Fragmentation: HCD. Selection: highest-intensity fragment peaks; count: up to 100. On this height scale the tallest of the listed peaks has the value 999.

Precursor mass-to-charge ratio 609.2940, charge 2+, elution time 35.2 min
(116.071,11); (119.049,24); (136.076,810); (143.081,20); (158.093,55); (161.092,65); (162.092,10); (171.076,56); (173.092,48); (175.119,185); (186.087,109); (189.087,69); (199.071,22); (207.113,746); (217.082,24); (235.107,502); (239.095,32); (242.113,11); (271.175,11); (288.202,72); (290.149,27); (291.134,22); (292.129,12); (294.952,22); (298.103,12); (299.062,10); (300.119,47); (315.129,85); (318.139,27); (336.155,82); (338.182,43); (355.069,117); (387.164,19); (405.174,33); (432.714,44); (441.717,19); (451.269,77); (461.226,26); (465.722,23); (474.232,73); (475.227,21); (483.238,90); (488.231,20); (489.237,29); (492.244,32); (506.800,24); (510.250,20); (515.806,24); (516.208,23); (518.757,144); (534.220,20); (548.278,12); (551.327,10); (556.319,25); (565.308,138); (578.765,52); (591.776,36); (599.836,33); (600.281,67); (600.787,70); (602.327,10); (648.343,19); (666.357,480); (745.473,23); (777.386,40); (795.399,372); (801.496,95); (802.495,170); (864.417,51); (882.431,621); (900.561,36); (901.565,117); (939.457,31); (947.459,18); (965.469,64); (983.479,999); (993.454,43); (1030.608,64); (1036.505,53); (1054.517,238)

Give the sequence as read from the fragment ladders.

Precursor (2+) at m/z 609.2940: neutral mass 1216.573 Da.

y-ion series, C-terminus onward, starting at 19.018 (water plus a proton):
y1 175.119: +156.101 = R
y2 288.202: +113.083 = L/I
y3 451.269: +163.067 = Y
y4 565.308: +114.039 = N
y5 666.357: +101.049 = T
y6 795.399: +129.042 = E
y7 882.431: +87.032 = S
y8 983.479: +101.048 = T
y9 1054.517: +71.038 = A
Between the last y ion and the whole peptide (MH+): 163.06 = Y

Starting from a proton (1.007), the b series reads from the N-terminus:
b2 235.107: +234.100 = a gap that fits A + Y, or F + S, or H + P (order open)
b3 336.155: +101.048 = T

Record: peptide YATSETNYIR, matched; mass 1216.572 Da, calculated. The steps do not tell L from I, so the letters chosen there are not shown by the ladders.

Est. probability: 0.99
Ions assigned: {"y1": 175.119, "y2": 288.202, "y3": 451.269, "y4": 565.308, "y5": 666.357, "y6": 795.399, "y7": 882.431, "y7^2": 441.717, "y8": 983.479, "y8^2": 492.244, "y9": 1054.517, "b2": 235.107, "b3": 336.155, "y1-NH3": 158.093, "y2-NH3": 271.175, "y4-NH3": 548.278, "y5-H2O": 648.343, "y6-H2O": 777.386, "y7-H2O": 864.417, "y7-H2O^2": 432.714, "y8-H2O": 965.469, "y8-H2O^2": 483.238, "y9-H2O": 1036.505, "y9-H2O^2": 518.757, "b4-H2O": 405.174, "b5-H2O": 534.220, "a2": 207.113, "internal TS-CO": 161.092, "internal TS-H2O": 171.076, "internal AT": 173.092, "internal TS": 189.087, "internal SE-H2O": 199.071, "internal SE": 217.082, "immonium Y": 136.076}